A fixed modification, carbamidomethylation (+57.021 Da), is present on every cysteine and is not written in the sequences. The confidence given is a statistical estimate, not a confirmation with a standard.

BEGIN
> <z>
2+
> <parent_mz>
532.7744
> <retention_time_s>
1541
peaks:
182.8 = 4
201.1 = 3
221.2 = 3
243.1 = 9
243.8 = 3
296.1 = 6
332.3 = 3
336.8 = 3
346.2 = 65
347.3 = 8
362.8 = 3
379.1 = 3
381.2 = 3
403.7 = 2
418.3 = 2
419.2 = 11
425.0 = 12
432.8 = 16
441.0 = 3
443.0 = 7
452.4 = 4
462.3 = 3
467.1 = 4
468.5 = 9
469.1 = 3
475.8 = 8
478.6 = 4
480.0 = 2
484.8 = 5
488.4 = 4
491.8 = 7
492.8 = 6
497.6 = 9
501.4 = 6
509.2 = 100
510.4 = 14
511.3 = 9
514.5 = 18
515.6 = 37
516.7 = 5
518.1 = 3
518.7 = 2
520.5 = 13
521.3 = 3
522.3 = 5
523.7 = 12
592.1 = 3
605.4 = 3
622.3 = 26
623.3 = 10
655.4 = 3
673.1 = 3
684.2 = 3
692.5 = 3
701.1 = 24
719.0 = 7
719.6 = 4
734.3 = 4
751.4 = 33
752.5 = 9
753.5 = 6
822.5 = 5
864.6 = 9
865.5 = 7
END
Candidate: EAIELYGNR - almost certain, 99%
Mods: none
Bond coverage: 6 of 8
Protein: Paraflagellar rod component (25N14.185, Q586J7)
Taxon: Trypanosoma brucei
Stretches of unproven order: G7-R9
Annotated peaks:
346.2: y3 +GNR
509.2: y4 +Y
622.3: y5 +L
751.4: y6 +E
864.6: y7 +I
432.8: y7++
468.5: y8++ +A
201.1: b2 +EA
734.3: y6-NH3
296.1: b3-H2O
523.7: prec-H2O++
510.4: y4 isotope
623.3: y5 isotope
752.5: y6 isotope

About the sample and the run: Taxonomy: Trypanosoma brucei. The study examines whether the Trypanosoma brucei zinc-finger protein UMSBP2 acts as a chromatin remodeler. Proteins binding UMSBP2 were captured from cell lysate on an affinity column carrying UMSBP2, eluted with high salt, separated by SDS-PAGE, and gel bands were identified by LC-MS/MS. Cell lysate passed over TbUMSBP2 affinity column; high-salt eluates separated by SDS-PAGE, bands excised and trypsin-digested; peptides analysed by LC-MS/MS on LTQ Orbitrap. Sample details: material: cell lysate; treatment: affinity pull-down with TbUMSBP2 bait; extract: high-salt eluate, SDS-PAGE gel band, tryptic digest. For digestion, trypsin was used. The spectra come from LTQ Orbitrap, and fragmentation was by CID. MS2 resolution: low (0.5 m/z tolerance).